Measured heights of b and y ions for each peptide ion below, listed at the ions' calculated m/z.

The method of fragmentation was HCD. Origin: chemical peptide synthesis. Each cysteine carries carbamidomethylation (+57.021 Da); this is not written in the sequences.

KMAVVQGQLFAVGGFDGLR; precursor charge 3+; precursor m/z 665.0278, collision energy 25
> [175.119 3] (y1)
> [345.224 5] (y3)
> [410.719 5] (y8++)
> [421.731 3] (b8++)
> [430.248 5] (b4)
> [460.251 2] (y4)
> [478.273 5] (b9++)
> [551.807 5] (b10++)
> [587.326 8] (b11++)
> [607.320 4] (y5)
> [657.375 4] (b6)
> [664.341 15] (y6)
> [665.371 100] (b13++)
> [714.397 2] (b7)
> [721.363 58] (y7)
> [820.431 19] (y8)
> [842.455 7] (b8)
> [891.468 16] (y9)
> [955.539 10] (b9)
> [1038.537 7] (y10)
> [1102.608 3] (b10)
> [1173.645 8] (b11)

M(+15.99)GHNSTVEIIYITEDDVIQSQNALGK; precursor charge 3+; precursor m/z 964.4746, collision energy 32
> [147.113 19] (y1)
> [204.134 61] (y2)
> [317.218 16] (y3)
> [388.255 22] (y4)
> [436.682 42] (b8++)
> [493.224 68] (b9++)
> [502.298 33] (y5)
> [549.766 34] (b10++)
> [630.357 20] (y6)
> [631.298 30] (b11++)
> [717.389 66] (y7)
> [743.314 23] (b7)
> [845.448 36] (y8)
> [872.357 82] (b8)
> [958.532 45] (y9)
> [985.441 100] (b9)
> [1057.600 21] (y10)
> [1098.525 87] (b10)
> [1172.627 23] (y11)
> [1261.588 34] (b11)
> [1287.654 22] (y12)
> [1517.744 27] (y14)

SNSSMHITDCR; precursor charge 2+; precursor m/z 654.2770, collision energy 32
> [175.119 6] (y1)
> [202.082 17] (b2)
> [289.114 7] (b3)
> [335.150 100] (y2)
> [401.187 20] (y6++)
> [450.177 8] (y3)
> [466.707 6] (y7++)
> [510.223 8] (y8++)
> [551.224 37] (y4)
> [553.740 13] (y9++)
> [610.761 6] (y10++)
> [644.246 18] (b6)
> [664.308 31] (y5)
> [757.330 12] (b7)
> [801.367 37] (y6)
> [858.377 4] (b8)
> [932.408 17] (y7)
> [973.404 23] (b9)
> [1019.440 11] (y8)
> [1106.472 9] (y9)

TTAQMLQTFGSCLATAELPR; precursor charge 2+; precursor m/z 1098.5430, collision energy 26
> [175.119 11] (y1)
> [272.172 42] (y2)
> [385.256 30] (y3)
> [402.198 11] (b4)
> [533.239 9] (b5)
> [585.336 9] (y5)
> [646.323 10] (b6)
> [686.383 14] (y6)
> [757.420 10] (y7)
> [774.381 9] (b7)
> [1174.589 100] (y11)
> [1321.657 63] (y12)
> [1422.705 59] (y13)
> [1550.763 58] (y14)
> [1663.847 34] (y15)

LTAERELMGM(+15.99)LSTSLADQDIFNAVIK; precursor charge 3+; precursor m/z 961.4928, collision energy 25
> [147.113 26] (y1)
> [215.139 11] (b2)
> [260.197 29] (y2)
> [359.265 16] (y3)
> [430.302 12] (y4)
> [544.345 24] (y5)
> [574.776 33] (b10++)
> [617.327 16] (y11++)
> [631.318 32] (b11++)
> [673.869 7] (y12++)
> [674.834 32] (b12++)
> [691.414 40] (y6)
> [700.362 12] (b6)
> [717.385 8] (y13++)
> [725.357 8] (b13++)
> [768.873 11] (b14++)
> [804.498 24] (y7)
> [811.425 12] (y15++)
> [813.446 28] (b7)
> [825.415 9] (b15++)
> [860.934 16] (b16++)
> [918.448 8] (b17++)
> [919.525 38] (y8)
> [941.485 7] (y17++)
> [944.487 54] (b8)
> [1001.508 16] (b9)
> [1047.583 26] (y9)
> [1096.532 7] (b20++)
> [1148.544 32] (b10)
> [1162.610 87] (y10)
> [1233.647 100] (y11)
> [1234.630 57] (y22++)
> [1261.628 31] (b11)
> [1262.607 18] (b23++)
> [1346.731 26] (y12)
> [1348.660 11] (b12)
> [1433.763 23] (y13)
> [1534.811 9] (y14)
> [1536.740 11] (b14)
> [1621.843 11] (y15)

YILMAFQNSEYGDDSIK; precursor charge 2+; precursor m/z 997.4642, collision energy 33
> [147.113 8] (y1)
> [260.197 4] (y2)
> [277.155 100] (b2)
> [347.229 11] (y3)
> [390.239 55] (b3)
> [462.256 17] (y4)
> [521.279 5] (b4)
> [577.283 6] (y5)
> [592.316 6] (b5)
> [628.276 1] (y11++)
> [634.304 33] (y6)
> [739.385 1] (b6)
> [797.368 36] (y7)
> [859.391 1] (y15++)
> [926.410 12] (y8)
> [1013.442 25] (y9)
> [1127.485 36] (y10)
> [1255.544 17] (y11)
> [1402.612 35] (y12)
> [1473.649 25] (y13)
> [1604.690 10] (y14)
> [1717.774 3] (y15)

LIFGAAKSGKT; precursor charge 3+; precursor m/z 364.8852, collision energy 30
> [120.066 28] (y1)
> [227.175 20] (b2)
> [248.160 7] (y2)
> [260.658 2] (y5++)
> [296.177 6] (y6++)
> [305.182 7] (y3)
> [331.695 14] (y7++)
> [360.206 35] (y8++)
> [392.214 30] (y4)
> [433.740 47] (y9++)
> [490.282 6] (y10++)
> [502.302 3] (b5)
> [520.309 24] (y5)
> [573.340 4] (b6)
> [591.346 34] (y6)
> [662.383 29] (y7)
> [719.405 100] (y8)
> [866.473 20] (y9)

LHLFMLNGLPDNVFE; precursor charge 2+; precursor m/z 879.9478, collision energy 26
> [148.060 9] (y1)
> [251.150 15] (b2)
> [295.129 92] (y2)
> [364.234 13] (b3)
> [394.197 3] (y3)
> [463.749 1] (b8++)
> [508.240 1] (y4)
> [511.303 8] (b4)
> [520.292 1] (b9++)
> [623.267 1] (y5)
> [626.331 1] (b11++)
> [642.343 13] (b5)
> [683.353 10] (b12++)
> [720.320 73] (y6)
> [732.887 41] (b13++)
> [755.427 16] (b6)
> [806.421 2] (b14++)
> [833.404 2] (y7)
> [869.470 12] (b7)
> [890.425 2] (y8)
> [926.492 24] (b8)
> [1004.468 2] (y9)
> [1039.576 100] (b9)
> [1117.552 1] (y10)
> [1136.629 1] (b10)
> [1251.655 3] (b11)
> [1365.698 11] (b12)
> [1464.767 25] (b13)

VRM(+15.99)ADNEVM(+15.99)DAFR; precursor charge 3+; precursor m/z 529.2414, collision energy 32
> [175.119 9] (y1)
> [256.177 3] (b2)
> [295.142 2] (b5++)
> [322.187 10] (y2)
> [328.147 8] (y5++)
> [352.163 8] (b6++)
> [377.681 5] (y6++)
> [393.224 33] (y3)
> [403.212 5] (b3)
> [416.685 19] (b7++)
> [466.219 2] (b8++)
> [474.249 7] (b4)
> [508.251 51] (y4)
> [589.276 24] (b5)
> [655.287 100] (y5)
> [703.319 27] (b6)
> [754.355 20] (y6)
> [832.362 76] (b7)
> [883.398 2] (y7)
> [931.430 9] (b8)

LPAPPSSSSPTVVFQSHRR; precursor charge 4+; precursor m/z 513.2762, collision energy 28
> [175.119 4] (y1)
> [211.144 7] (b2)
> [379.234 3] (b4)
> [409.563 36] (y10+++)
> [465.257 14] (y7++)
> [514.791 17] (y8++)
> [563.319 5] (b6)
> [565.315 26] (y9++)
> [590.308 15] (y16+++)
> [613.841 100] (y10++)
> [650.351 5] (b7)
> [657.357 15] (y11++)
> [700.873 14] (y12++)
> [737.383 7] (b8)
> [744.389 3] (y13++)
> [824.415 10] (b9)

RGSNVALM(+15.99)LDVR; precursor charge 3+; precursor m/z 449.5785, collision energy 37
> [175.119 16] (y1)
> [208.106 1] (b4++)
> [214.130 1] (b2)
> [257.640 2] (b5++)
> [274.187 100] (y2)
> [301.162 3] (b3)
> [325.171 1] (y5++)
> [389.214 10] (y3)
> [415.205 83] (b4)
> [502.298 13] (y4)
> [514.273 54] (b5)
> [567.303 1] (y10++)
> [585.310 53] (b6)
> [649.334 12] (y5)
> [762.418 6] (y6)
> [833.455 2] (y7)
> [845.430 1] (b8)